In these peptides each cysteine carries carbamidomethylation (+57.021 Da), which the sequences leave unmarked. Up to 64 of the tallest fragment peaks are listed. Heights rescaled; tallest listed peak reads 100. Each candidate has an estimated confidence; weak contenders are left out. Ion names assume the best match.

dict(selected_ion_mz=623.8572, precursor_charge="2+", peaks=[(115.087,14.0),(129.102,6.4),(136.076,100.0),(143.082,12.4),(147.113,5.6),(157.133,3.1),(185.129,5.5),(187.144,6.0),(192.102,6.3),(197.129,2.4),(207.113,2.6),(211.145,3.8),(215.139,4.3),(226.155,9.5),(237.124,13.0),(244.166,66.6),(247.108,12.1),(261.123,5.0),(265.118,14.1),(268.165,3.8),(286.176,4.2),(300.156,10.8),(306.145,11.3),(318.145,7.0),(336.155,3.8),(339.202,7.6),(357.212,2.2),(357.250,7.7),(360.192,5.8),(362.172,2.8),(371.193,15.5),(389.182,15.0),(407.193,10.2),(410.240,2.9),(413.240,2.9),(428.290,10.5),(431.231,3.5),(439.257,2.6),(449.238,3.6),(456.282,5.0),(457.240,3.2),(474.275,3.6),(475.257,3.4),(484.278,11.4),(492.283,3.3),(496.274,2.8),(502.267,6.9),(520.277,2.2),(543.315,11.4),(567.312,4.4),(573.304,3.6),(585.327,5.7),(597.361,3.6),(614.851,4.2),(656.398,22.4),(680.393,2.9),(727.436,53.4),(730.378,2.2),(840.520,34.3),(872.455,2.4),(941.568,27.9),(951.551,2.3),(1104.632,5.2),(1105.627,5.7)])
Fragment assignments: a2 (115.09), y1-H2O (129.10), imm(Y) (136.08), b2 (143.08), y1 (147.11), internal-LA-CO (157.13), internal-LA (185.13), internal-TL-CO (187.14), internal-TL-H2O (197.13), internal-LP (211.15), internal-TL (215.14), y2-H2O (226.16), internal-YT-CO (237.12), y2 (244.17), internal-YT-H2O (247.11), internal-YT (265.12), internal-TLA-H2O (268.17), internal-TLA (286.18), internal-ALD (300.16), b3 (306.15), internal-AYT-H2O (318.15), internal-AYT (336.16), y3 (357.25), internal-ALDA (371.19), b4-H2O (389.18), b4 (407.19), internal-LALD (413.24), y4 (428.29), internal-AYTL (449.24), a5 (492.28), b5-H2O (502.27), b5 (520.28), y5 (543.32), b6-H2O (573.30), precursor-H2O++ (614.85), y6 (656.40), y7 (727.44), y8 (840.52), b9-H2O (872.46), y9 (941.57), y10 (1104.63), y10 M+1 (1105.63)
Proposed sequence: AAYTLALDALPK (99%)
Modifications: none
Precursor error: +2.4 ppm
Cleavages seen: 10 of 11
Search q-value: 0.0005
Measured neutral mass: 1245.700 Da

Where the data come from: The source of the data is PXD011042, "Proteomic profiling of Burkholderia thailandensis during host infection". The study covers Homo sapiens and Burkholderia thailandensis. Experimental condition: extract: total lysate (input); fraction: gel band 9. Cleaved with trypsin. Measurements were performed with Q Exactive as the instrument.